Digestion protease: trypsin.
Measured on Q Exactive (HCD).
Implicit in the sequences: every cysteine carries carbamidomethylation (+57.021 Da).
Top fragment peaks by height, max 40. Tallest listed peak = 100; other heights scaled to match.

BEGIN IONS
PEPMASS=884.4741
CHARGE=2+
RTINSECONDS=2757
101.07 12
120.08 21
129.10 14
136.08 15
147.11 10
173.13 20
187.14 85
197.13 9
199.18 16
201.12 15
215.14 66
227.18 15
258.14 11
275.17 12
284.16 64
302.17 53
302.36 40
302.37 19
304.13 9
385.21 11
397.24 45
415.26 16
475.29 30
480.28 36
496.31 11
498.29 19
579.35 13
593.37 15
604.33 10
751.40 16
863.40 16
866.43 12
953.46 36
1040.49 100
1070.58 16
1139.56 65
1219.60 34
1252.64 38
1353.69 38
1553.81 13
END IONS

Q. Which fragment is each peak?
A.
* 147.11 = y1 +K
* 275.17 = y2 +Q
* 475.29 = y4 +SL
* 604.33 = y5 +E
* 751.40 = y6 +F
* 866.43 = y7 +D
* 953.46 = y8 +S
* 1040.49 = y9 +S
* 1139.56 = y10 +V
* 1252.64 = y11 +L
* 1353.69 = y12 +T
* 1553.81 = y14 +SI
* 215.14 = b2 +TI
* 302.17 = b3 +S
* 415.26 = b4 +I
* 129.10 = y1-H2O
* 258.14 = y2-NH3
* 197.13 = b2-H2O
* 284.16 = b3-H2O
* 397.24 = b4-H2O
* 498.29 = b5-H2O
* 187.14 = a2
* 173.13 = int IS-CO
* 201.12 = int IS
* 101.07 = immonium Q
* 120.08 = immonium F

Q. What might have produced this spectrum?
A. TISITLVSSDFESLQK
Chance of being right: 99%
Alternative assignments: none

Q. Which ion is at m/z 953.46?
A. The ion y8 gives the peak at m/z 953.46; it corresponds to the last 8 residues (SDFESLQK), charge 1+.

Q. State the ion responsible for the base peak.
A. Peak m/z 1040.49 -> y9: the last 9 residues (SSDFESLQK), charge 1+.

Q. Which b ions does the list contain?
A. b2, b3 and b4.